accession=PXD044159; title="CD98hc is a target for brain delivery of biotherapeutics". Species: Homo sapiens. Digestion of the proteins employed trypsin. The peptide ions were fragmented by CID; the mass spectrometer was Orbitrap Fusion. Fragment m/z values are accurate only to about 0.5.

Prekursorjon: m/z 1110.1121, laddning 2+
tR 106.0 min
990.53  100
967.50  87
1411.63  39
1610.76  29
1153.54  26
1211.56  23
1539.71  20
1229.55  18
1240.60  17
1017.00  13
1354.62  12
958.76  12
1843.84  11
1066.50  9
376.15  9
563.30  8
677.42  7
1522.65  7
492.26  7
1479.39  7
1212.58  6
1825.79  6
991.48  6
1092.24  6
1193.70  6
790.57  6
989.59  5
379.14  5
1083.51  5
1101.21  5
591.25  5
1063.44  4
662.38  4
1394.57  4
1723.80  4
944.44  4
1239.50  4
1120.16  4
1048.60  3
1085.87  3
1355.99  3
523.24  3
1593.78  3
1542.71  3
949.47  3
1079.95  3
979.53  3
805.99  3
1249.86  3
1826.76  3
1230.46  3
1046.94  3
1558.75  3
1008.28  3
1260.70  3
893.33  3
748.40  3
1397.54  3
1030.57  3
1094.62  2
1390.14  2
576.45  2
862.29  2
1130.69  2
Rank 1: VSVPLIAQGNSYPSETTVK[TMT6plex]
Probability: 99%
Formula: C96[13C]4H164N23[15N]O32
Matched intensity: 78%
Protein: Laminin subunit gamma-1 (LAMC1, P11047)
Position in protein: 604-622
Protein's organism: Homo sapiens
Neutral mass: 2218.210 Da
Stretches of unproven order: V1-S2, P4-L5, S14-E15, T17-V18
Labelled peaks: 376.15: y1, 576.45: y3, 591.25: b6-H2O, 662.38: b7-H2O, 677.42: y4, 805.99: y13++, 862.29: y14++, 893.33: y6, 967.50: y16++, 979.53: b10, 990.53: y7, 991.48: y7 isotope, 1017.00: y17++, 1048.60: b11-H2O, 1066.50: b11, 1101.21: precursor-H2O++, 1153.54: y8, 1211.56: b12-H2O, 1229.55: b12, 1230.46: b12 isotope, 1240.60: y9, 1354.62: y10, 1394.57: y11-NH3, 1411.63: y11, 1522.65: y12-NH3, 1539.71: y12, 1542.71: b15, 1593.78: y13-NH3, 1610.76: y13, 1723.80: y14, 1825.79: b18-H2O, 1843.84: b18